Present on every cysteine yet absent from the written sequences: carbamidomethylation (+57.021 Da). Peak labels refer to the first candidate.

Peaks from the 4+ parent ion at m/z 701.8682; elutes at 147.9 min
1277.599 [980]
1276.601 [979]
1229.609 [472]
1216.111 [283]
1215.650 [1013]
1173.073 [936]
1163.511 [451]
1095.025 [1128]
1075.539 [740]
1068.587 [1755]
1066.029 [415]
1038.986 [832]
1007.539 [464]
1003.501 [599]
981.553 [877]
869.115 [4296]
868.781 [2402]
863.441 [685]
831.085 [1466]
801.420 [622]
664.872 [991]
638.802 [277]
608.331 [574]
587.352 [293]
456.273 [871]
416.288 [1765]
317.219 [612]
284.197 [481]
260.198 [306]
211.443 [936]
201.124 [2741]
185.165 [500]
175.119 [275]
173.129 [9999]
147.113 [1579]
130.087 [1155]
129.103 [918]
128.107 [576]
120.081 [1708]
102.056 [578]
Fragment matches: y1+ +K (147.113), y2+ +L (260.198), y3+ +G (317.219), y4+ +V (416.288), y8+ (981.553), y9+ +S (1068.587), y10+ +F (1215.650), y10++ (608.331), y11++ +L (664.872), y14++ +GTD (801.420), y21+++ (831.085), y22+++ +I (868.781), b2+ +SI (201.124), y1-H2O+ (129.103), y1-NH3+ (130.087), y19-H2O++ (1066.029), a2+ (173.129), int. IWR (456.273), E immonium (102.056), F immonium (120.081), y22+++ 13C (869.115)
Matches:
1) SIIWRPSFSEGTDLFSFFRDVGLK, 0.90
PTMs: none | Intensity explained: 76% | Backbone bonds with an ion: 11 of 23 | Measured neutral mass: 2803.444 Da

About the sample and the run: Biological source: Homo sapiens. Conditions of this sample: material: stimulated saliva; extract: LysC and trypsin digest; method: nano-LC C18 reversed phase, Q Exactive HF, top12 DDA HCD. The protease here was trypsin. Fragmentation mode: HCD.